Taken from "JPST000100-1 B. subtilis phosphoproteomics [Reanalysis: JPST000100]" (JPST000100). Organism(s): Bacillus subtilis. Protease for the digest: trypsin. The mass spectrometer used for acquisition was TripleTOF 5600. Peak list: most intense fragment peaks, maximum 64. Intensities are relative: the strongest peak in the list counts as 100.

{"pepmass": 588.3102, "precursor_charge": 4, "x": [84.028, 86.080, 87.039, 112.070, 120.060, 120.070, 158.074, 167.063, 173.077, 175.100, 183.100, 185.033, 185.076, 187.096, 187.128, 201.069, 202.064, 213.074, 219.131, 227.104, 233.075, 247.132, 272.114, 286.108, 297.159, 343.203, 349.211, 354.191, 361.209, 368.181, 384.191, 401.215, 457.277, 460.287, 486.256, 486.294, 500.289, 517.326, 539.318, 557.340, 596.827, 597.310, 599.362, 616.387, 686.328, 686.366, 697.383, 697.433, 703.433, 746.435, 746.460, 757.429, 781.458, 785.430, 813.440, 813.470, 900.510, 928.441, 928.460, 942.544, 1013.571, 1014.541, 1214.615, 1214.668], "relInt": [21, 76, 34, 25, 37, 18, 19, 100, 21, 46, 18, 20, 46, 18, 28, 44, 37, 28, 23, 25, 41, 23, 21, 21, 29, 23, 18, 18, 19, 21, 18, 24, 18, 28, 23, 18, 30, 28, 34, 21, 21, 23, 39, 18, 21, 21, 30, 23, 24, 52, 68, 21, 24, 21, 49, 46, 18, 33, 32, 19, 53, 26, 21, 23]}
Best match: EMAETLRDVIDSNIFVVSRR
Reliability: 90%
Molecular formula: C100H168N30O33S
Monoisotopic mass: 2349.2111 Da
Precursor mass error: +0.3 ppm
Cleavages seen: 5 of 19
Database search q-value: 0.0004
Source protein: Global transcriptional regulator CodY (codY, P39779)
Taxon: Bacillus subtilis
Stretches of unproven order: E1-M2, A3-I10, S12-F15, V17-R20
Fragment annotation: 517.33: y4; 616.39: y5 +V; 539.32: y9 2+; 596.83: y10 2+ +D; 697.38: y18 3+; 500.29: y4-NH3; 599.36: y5-NH3; 746.44: y6-NH3